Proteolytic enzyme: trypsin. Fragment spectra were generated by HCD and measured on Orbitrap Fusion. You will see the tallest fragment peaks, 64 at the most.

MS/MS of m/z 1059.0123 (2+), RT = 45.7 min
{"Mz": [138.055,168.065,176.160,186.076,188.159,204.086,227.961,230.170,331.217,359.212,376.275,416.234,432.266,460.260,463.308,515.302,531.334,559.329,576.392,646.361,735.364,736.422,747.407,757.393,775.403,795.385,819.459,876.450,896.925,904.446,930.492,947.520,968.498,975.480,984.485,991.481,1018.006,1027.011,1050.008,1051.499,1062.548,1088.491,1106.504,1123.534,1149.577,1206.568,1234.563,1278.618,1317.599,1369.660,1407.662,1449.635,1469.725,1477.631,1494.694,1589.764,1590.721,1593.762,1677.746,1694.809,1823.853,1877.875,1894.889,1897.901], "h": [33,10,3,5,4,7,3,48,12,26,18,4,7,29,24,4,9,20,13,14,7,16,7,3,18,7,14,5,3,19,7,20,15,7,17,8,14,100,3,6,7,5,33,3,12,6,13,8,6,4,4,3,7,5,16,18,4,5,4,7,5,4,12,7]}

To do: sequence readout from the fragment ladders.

From precursor m/z 1059.0123 and charge 2+, the neutral mass comes to 2116.010 Da.

With water plus a proton (19.018) as the starting point, the y ladder from the C-terminus reads:
y1 376.275: +357.257 = K(+229.16)
y2 463.308: +87.033 = S
y3 576.392: +113.084 = L/I
y4 736.422: +160.030 = C(+57.02)
From the final y ion to the full peptide (MH+): 1380.60 = unidentified residues

b ions, from the N-terminus, starting at a proton (1.007):
b1 359.212: +358.205 = E with the terminal +229.16
b2 460.260: +101.048 = T
b3 559.329: +99.069 = V
b4 646.361: +87.032 = S
b5 775.403: +129.042 = E
b6 904.446: +129.043 = E
b7 991.481: +87.035 = S
b8 1106.504: +115.023 = D
b9 1234.563: +128.059 = Q

Between the cleavages of b 1234.563 and y 736.422, by the precursor mass: 147.04 = M(+15.99)

Answer: the peptide is [+229.1629]-ETVSEESDQM[+15.9949]C[+57.0215]LSK[+229.1629], with calculated mass 2116.007 Da. The steps do not tell L from I, so the letters chosen there are not shown by the ladders.

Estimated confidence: high, 99%
Peak assignments: 1027.011 [precursor-CH4SO(2+)]; 230.170 [cleaved tag]; 1106.504 [b8]; 460.260 [b2]; 359.212 [b1]; 463.308 [y2]; 559.329 [b3]; 947.520 [y6-CH4SO]; 904.446 [b6]; 376.275 [y1]; 775.403 [b5]; 736.422 [y4]; 1494.694 [y11-CH4SO]; 819.459 [y5-CH4SO]; 646.361 [b4]; 1234.563 [b9]; 576.392 [y3]; 1149.577 [y8-CH4SO]; 331.217 [a1]; 531.334 [a3]; 1278.618 [y9-CH4SO]; 991.481 [b7]; 747.407 [a5]; 1694.809 [y13-CH4SO]; 1062.548 [y7-CH4SO]; 432.266 [a2]; 1206.568 [a9]; 1317.599 [b10-CH4SO]; 1477.631 [b11-CH4SO]; 876.450 [a6]; 1593.762 [y12-CH4SO]; 1088.491 [b8-H2O]; 1407.662 [y10-CH4SO]; 1590.721 [b12-CH4SO]; 1677.746 [b13-CH4SO]; 757.393 [b5-H2O]; 1050.008 [precursor-H2O(2+)]